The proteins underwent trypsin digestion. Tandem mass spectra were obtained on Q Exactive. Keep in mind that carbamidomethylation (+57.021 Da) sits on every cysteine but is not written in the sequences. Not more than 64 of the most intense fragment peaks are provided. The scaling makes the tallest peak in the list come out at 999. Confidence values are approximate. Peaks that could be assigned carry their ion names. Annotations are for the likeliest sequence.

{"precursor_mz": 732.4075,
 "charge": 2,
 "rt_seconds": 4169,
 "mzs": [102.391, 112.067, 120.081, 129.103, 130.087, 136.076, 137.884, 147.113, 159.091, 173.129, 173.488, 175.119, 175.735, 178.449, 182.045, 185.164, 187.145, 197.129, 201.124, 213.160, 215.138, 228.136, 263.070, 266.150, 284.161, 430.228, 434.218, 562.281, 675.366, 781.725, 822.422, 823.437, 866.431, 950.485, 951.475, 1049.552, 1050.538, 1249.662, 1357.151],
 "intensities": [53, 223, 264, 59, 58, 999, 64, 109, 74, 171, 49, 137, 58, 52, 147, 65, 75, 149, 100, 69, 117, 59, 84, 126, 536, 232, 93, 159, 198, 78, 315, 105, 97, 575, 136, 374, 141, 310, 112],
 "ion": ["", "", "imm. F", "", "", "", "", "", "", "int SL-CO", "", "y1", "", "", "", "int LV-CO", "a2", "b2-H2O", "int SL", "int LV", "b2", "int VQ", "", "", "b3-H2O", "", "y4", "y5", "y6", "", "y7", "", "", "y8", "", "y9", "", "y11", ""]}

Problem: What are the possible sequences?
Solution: ITSLVQFLQGMAR
Confidence: 0.99

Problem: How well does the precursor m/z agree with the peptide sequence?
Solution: Using the theoretical m/z of 732.4056, one obtains an error of +2.6 ppm.

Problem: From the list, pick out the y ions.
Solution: y1, y4, y5, y6, y7, y8, y9 and y11.